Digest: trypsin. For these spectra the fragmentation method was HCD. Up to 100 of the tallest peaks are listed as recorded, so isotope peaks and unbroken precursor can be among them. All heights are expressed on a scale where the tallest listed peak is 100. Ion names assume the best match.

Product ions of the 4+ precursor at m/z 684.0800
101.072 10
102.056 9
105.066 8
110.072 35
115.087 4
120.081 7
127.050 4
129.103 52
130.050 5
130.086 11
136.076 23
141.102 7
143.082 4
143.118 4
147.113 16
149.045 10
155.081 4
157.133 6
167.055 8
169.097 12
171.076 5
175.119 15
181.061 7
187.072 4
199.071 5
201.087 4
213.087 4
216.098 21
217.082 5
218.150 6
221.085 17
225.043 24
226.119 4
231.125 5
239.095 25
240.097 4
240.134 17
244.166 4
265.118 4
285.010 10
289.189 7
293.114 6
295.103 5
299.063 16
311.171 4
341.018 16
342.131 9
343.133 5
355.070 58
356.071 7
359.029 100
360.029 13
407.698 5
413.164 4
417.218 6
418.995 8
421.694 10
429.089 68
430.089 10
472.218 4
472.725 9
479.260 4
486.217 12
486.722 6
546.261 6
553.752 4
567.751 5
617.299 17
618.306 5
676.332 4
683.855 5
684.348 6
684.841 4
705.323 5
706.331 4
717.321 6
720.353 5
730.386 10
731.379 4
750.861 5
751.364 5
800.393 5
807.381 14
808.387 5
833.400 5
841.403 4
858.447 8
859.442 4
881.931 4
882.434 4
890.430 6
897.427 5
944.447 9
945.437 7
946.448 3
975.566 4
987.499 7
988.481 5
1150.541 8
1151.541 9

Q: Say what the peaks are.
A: 101.072: imm. Q; 102.056: imm. E; 110.072: imm. H; 129.103: y(1)-H2O; 130.086: y(1)-NH3; 136.076: imm. Y; 147.113: y(1); 199.071: b(2)-CH4SO; 218.150: y(2); 289.189: y(3); 421.694: b(8)++; 472.725: y(9)++; 486.217: b(9)++; 486.722: b(9)++ iso1; 567.751: b(10)++; 705.323: b(7); 706.331: b(7) iso1; 717.321: b(13)++; 720.353: y(7); 750.861: y(14)++; 751.364: y(14)++ iso1; 800.393: y(15)++; 807.381: y(8); 808.387: y(8) iso1; 881.931: y(16)++; 882.434: y(16)++ iso1; 944.447: y(9)

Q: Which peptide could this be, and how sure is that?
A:
1) M[Oxidation]DKSAVGHEYVAEVEKHSSQTDAAK - fairly high

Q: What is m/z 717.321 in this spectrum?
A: m/z 717.321 corresponds to b(13)++, i.e. the first 13 residues (MDKSAVGHEYVAE), charge 2+.

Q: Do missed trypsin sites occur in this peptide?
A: The number of missed sites is 2: after K3 and K16.

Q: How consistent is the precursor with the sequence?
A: The deviation from the calculated m/z of 684.0751 is +7.2 ppm.

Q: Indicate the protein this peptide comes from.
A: Hematopoietic lineage cell-specific protein (HCLS1, P14317), residues 94 to 118.